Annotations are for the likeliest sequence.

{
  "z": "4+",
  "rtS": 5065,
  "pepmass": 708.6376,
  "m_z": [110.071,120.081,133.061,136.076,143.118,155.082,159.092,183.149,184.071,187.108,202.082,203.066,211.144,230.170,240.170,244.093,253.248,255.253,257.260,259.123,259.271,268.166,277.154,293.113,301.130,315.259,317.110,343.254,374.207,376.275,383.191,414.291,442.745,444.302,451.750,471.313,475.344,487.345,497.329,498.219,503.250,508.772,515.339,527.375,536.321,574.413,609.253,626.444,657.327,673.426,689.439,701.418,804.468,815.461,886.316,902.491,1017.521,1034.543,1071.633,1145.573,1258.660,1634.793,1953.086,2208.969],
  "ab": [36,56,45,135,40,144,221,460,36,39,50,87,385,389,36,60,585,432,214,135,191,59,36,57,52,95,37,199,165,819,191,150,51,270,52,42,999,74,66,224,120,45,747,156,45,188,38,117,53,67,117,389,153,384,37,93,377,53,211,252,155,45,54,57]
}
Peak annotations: 136.08 imm(Y) | 155.08 PG internal | 159.09 imm(W) | 183.15 LP-CO internal | 184.07 NS-H2O internal | 202.08 NS internal | 203.07 SD internal | 211.14 LP internal | 230.17 tag ion | 244.09 DQ internal | 268.17 PGL internal | 277.15 IY internal | 293.11 YE internal | 301.13 WN internal | 315.26 a1 | 317.11 NSD internal | 343.25 b1 | 374.21 PIY internal | 376.28 y1 | 383.19 PGLD internal | 444.30 b2 | 475.34 y2 | 487.35 a3 | 497.33 b3-H2O | 498.22 PGLDD internal | 503.25 PIYE internal | 515.34 b3 | 536.32 y8++ | 574.41 y3 | 657.33 PIYEPG internal | 673.43 a4 | 689.44 y4 | 701.42 b4 | 804.47 y5 | 815.46 b5 | 902.49 b6 | 1017.52 b7 | 1071.63 y8 | 1145.57 b8 | 1258.66 b9
Call: [TMT6plex]-ITAWNSDQLPIYEPGLDDVVK[TMT6plex]
Confidence in the match: firm, 99%
Molecular formula: C124[13C]8H205N27[15N]2O39 | Calculated monoisotopic mass: 2830.5159 Da | Explained intensity: 76% | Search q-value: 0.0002 | Observed mass: 2830.521 Da | Order taken from the database: P10-E13, P14-L16

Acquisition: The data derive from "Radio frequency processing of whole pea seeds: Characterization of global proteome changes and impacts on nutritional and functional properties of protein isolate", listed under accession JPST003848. Sampled organism(s): Lathyrus oleraceus subsp. oleraceus. Sample details: material: seed protein isolate. Protein digestion was performed with trypsin. Mass spectrometer: Q Exactive.